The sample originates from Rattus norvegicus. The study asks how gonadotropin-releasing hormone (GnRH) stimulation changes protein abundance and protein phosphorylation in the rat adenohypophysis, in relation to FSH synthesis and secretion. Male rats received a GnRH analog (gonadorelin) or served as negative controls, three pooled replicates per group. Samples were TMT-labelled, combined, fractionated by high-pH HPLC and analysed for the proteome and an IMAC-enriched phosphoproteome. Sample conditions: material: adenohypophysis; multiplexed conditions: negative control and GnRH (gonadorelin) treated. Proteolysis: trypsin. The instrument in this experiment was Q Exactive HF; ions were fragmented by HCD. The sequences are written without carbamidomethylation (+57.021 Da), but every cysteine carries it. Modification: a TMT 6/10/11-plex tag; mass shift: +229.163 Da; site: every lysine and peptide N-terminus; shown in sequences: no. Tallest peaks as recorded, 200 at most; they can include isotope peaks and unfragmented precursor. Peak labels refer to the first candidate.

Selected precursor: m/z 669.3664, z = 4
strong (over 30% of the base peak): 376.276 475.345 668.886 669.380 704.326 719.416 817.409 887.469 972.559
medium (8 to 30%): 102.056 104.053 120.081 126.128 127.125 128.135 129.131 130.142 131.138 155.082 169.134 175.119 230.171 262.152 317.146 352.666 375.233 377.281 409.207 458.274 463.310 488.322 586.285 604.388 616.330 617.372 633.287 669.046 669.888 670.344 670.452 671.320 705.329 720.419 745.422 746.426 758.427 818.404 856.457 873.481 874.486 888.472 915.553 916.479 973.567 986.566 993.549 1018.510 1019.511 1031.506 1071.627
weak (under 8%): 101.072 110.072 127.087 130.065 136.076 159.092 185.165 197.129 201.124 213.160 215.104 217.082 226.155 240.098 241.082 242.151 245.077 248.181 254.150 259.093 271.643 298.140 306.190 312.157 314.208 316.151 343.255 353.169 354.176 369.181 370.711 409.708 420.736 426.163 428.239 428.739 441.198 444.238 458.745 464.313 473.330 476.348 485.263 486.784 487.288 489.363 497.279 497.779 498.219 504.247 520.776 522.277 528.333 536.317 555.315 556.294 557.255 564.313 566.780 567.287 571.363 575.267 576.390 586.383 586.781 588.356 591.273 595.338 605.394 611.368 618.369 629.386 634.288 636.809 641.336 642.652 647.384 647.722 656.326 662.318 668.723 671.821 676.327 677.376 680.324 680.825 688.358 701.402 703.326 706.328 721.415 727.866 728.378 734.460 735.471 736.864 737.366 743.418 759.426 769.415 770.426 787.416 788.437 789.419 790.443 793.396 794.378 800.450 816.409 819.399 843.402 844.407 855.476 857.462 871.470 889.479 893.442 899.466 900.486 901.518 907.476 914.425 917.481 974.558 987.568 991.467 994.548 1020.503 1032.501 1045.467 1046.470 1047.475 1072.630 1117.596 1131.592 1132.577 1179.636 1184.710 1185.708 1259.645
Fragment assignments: 376.276 = y1 +K, 475.345 = y2 +V, 604.388 = y3 +E, 719.416 = y4 +D, 458.274 = y6++ +PV, 972.559 = y7 +G, 486.784 = y7++, 1071.627 = y8 +V, 536.317 = y8++, 1184.710 = y9 +L, 504.247 = b3 +GGC, 633.287 = b4 +E, 704.326 = b5 +A, 817.409 = b6 +I, 916.479 = b7 +V, 1031.506 = b8 +D, 586.383 = y3-H2O, 701.402 = y4-H2O, 871.470 = y15-NH3++, 676.327 = a5, 789.419 = a6, 254.150 = internal VGP, 298.140 = internal VDT-H2O, 312.157 = internal PVD, 314.208 = internal SLL, 316.151 = internal VDT, 369.181 = internal GPVD, 441.198 = internal PVDE, 102.056 = Imm-E, 230.171 = intact tag, 126.128 = tag reporter, 127.125 = tag reporter, 128.135 = tag reporter, 129.131 = tag reporter, 130.142 = tag reporter, 131.138 = tag reporter, 377.281 = y1 isotope, 476.348 = y2 isotope, 487.288 = y7++ isotope, 605.394 = y3 isotope, 634.288 = b4 isotope, 705.329 = b5 isotope, 706.328 = b5 2nd isotope, 720.419 = y4 isotope, 917.481 = b7 isotope, 973.567 = y7 isotope, 1032.501 = b8 isotope, 1072.630 = y8 isotope, 1185.708 = y9 isotope
Best match: GGCEAIVDTGTSLLVGPVDEVK (confident, 99%)
Mods: only the fixed ones | Molecular formula: C110[13C]8H198N26[15N]2O39S | Calculated mass: 2673.4301 Da | Mass error: +2.4 ppm | Explained intensity: 38% | Bonds covered: 14 of 21 | From protein: Cathepsin D (Ctsd, P24268) | Organism: Rattus norvegicus